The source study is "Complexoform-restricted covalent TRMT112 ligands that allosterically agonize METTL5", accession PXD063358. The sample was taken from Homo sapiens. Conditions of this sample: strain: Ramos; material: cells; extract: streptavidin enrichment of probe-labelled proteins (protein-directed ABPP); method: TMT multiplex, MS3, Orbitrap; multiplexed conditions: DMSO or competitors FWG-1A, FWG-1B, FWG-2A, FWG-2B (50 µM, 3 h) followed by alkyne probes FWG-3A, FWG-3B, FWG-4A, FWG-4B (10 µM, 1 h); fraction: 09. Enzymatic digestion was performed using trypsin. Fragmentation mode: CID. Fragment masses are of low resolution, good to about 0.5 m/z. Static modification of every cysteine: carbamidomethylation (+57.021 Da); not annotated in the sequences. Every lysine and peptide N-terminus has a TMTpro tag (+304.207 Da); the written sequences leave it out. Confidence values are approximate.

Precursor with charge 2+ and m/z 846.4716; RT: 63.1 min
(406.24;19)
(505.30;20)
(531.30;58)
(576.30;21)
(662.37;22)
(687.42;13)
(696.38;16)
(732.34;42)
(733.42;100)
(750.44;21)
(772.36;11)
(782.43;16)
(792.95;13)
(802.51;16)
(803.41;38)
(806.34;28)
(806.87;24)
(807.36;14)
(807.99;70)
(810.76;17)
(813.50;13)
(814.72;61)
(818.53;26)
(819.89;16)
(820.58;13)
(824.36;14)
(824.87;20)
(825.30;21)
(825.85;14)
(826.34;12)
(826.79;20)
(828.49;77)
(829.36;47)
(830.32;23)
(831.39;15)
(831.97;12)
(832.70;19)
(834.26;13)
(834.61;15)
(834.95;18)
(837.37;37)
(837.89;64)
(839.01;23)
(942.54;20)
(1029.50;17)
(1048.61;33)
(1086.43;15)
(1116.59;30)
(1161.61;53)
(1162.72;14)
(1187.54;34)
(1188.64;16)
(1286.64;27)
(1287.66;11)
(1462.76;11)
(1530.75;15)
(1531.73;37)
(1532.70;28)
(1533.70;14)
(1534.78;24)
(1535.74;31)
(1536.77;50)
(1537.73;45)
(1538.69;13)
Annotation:
531.30	y4
772.36	y6 +QI
829.36	y7 +G
942.54	y8 +L
1029.50	y9 +S
1116.59	y10 +S
1187.54	y11 +A
1286.64	y12 +V
406.24	b1 +T
505.30	b2 +V
576.30	b3 +A
750.44	b5 +SS
1048.61	b8 +LGQ
1161.61	b9 +I
732.34	b5-H2O
837.89	parent-H2O^2
830.32	y7 13C
1162.72	b9 13C
1188.64	y11 13C
1287.66	y12 13C
Candidates:
- TVASSLGQIPMQR (99%)
Modifications: only the fixed ones
Calculated mass: 1690.9361 Da
Precursor error: -4.4 ppm
Protein's organism: Homo sapiens
Measured neutral mass: 1690.929 Da
Order taken from the database: P10-R13